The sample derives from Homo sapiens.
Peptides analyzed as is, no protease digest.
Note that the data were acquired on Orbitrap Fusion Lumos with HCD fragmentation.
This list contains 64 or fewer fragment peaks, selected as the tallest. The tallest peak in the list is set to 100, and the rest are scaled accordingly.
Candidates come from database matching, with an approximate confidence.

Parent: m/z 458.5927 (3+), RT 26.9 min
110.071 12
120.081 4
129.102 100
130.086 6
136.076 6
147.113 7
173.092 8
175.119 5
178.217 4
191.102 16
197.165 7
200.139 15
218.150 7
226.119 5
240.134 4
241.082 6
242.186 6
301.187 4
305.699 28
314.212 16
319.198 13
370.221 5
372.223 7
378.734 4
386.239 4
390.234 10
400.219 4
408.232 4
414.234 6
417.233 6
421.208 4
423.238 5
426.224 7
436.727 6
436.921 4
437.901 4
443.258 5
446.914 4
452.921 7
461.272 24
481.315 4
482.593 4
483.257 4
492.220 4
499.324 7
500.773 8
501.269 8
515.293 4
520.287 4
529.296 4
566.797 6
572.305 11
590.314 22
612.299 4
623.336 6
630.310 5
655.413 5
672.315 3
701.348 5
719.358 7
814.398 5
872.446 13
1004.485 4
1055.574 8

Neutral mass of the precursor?
Computed: 1372.756 Da. Method: (m/z − 1.00728) × 3.

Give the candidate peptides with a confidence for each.
KIKEGVEEAAKTA [near certain]

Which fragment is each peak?
y_2 = 191.102, y_3 = 319.198, y_4 = 390.234, y_5 = 461.272, y_6 = 590.314, y_7 = 719.358, y_10 = 1004.485, y_11^2 = 566.797, y_12^2 = 623.336, b_2 = 242.186, b_4 = 499.324, b_6 = 655.413, b_10 = 1055.574, y_2-H2O = 173.092, y_3-H2O = 301.187, y_4-H2O = 372.223, y_5-H2O = 443.258, y_6-H2O = 572.305, y_7-H2O = 701.348, b_4-H2O = 481.315, prec-NH3^3 = 452.921, int(EAAK) = 400.219, int(KEGV) = 414.234

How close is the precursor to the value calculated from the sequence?
With a calculated m/z of 458.5927, the error comes to +0.1 ppm.